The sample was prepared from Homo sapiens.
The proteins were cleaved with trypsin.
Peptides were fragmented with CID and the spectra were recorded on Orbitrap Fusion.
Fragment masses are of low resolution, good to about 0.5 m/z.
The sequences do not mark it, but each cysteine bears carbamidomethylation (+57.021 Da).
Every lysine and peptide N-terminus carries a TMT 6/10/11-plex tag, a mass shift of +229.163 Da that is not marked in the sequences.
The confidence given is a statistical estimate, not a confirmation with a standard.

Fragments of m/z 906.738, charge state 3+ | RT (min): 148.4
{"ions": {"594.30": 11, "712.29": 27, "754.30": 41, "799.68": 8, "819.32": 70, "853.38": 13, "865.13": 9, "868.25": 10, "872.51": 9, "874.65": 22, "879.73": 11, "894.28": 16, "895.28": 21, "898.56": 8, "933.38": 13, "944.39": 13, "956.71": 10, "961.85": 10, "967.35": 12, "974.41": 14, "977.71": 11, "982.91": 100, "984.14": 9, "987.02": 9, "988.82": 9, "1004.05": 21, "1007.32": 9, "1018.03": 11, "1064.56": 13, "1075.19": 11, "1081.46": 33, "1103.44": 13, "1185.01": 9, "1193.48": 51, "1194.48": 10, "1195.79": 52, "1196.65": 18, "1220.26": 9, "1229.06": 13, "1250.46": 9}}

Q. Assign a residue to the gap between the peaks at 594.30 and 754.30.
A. The gap amounts to 160.00; the matching residue is cysteine (C) with carbamidomethylation at residue mass 160.03.

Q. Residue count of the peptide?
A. The peptide has 20 residues.

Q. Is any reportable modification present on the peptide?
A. Reportable modification: yes; oxidation on M4 and oxidation on M7.

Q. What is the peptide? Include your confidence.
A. FSTM[Oxidation]PFM[Oxidation]FCNINNVCNFASR
Confidence: 99%

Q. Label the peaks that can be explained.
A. y5 = 594.30; b4 = 712.29; y6 = 754.30; b11++ = 819.32; y7 = 853.38; b13++ = 933.38; y8 = 967.35; b14++ = 982.91; y16++ = 1004.05; y9 = 1081.46; b7 = 1103.44; b17++ = 1193.48; b18++ = 1229.06; b8 = 1250.46

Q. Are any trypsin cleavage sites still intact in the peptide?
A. None.

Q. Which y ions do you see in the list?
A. y5, y6, y7, y8, y9 and y16.

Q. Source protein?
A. Collagen alpha-5(IV) chain (COL4A5, P29400), residues 1513 to 1532.